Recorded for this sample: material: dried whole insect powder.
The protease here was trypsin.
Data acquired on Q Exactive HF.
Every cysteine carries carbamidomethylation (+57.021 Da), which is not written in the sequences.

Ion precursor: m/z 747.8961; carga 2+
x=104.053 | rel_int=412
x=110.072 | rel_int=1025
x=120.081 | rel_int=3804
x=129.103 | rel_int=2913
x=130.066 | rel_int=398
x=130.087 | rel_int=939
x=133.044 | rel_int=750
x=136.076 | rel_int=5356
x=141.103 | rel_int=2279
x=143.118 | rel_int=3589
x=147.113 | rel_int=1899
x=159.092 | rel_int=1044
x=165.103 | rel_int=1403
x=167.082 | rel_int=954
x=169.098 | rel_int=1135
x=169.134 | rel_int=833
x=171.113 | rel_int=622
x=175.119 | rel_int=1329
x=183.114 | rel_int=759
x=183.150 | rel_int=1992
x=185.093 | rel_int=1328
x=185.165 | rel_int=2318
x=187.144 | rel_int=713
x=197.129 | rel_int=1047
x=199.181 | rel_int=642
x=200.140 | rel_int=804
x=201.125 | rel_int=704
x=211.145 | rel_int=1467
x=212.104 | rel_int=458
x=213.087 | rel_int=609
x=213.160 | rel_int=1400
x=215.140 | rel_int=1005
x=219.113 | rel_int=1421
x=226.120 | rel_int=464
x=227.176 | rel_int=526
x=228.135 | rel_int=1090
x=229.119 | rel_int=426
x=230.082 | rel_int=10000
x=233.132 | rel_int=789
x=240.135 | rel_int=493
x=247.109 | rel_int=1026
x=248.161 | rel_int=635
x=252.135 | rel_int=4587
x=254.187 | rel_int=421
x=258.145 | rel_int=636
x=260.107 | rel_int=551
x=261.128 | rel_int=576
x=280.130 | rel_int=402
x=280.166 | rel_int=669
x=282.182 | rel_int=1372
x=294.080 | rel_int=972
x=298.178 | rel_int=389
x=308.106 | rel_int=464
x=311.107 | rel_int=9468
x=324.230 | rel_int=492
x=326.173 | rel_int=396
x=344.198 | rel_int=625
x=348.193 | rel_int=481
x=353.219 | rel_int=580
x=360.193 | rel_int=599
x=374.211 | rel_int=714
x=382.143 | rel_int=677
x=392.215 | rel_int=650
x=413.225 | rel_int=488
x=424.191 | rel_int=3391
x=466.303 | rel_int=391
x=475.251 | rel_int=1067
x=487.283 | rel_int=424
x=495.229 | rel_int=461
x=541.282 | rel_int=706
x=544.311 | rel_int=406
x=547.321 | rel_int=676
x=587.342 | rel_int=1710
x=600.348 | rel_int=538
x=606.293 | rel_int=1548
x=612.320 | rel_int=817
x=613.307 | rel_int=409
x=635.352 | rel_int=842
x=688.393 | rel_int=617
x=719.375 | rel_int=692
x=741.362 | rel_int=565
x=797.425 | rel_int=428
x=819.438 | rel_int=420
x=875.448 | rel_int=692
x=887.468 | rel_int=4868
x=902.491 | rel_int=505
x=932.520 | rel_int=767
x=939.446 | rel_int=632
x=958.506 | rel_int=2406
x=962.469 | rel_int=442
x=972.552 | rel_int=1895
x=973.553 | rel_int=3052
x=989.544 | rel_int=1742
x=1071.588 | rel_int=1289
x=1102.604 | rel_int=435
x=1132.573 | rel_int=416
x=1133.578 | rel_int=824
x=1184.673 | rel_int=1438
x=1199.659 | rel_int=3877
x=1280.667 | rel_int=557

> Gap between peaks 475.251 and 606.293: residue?
Observed difference: 131.042. Matching residue: methionine (M). Residue mass: 131.040.

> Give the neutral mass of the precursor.
1493.778 Da, calculated as (m/z − 1.00728) × 2.

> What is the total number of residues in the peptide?
It contains 13 residues.

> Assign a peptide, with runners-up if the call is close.
YM(ox)ILAPAIMQAEK, 99%

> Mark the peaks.
* 104.053 = immonium M
* 129.103 = y1-H2O
* 130.087 = y1-NH3
* 136.076 = immonium Y
* 147.113 = y1
* 240.135 = APA internal
* 247.109 = b2-CH4SO
* 258.145 = y2-H2O
* 282.182 = LAP internal
* 311.107 = b2
* 353.219 = LAPA internal
* 360.193 = y6++
* 374.211 = M(ox)IL internal
* 413.225 = PAIM internal
* 424.191 = b3
* 475.251 = y4
* 541.282 = PAIMQ internal
* 544.311 = b5-CH4SO
* 606.293 = y5
* 612.320 = PAIMQA internal
* 719.375 = y6
* 887.468 = y8
* 958.506 = y9
* 1071.588 = y10
* 1184.673 = y11

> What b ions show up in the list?
b2 and b3.

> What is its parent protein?
Myosin heavy chain isoform F (Mhc, A0A1B1NJ54, Locusta migratoria), residues 729 to 741.

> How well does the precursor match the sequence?
Theoretical m/z = 747.8884, thus error = +10.3 ppm.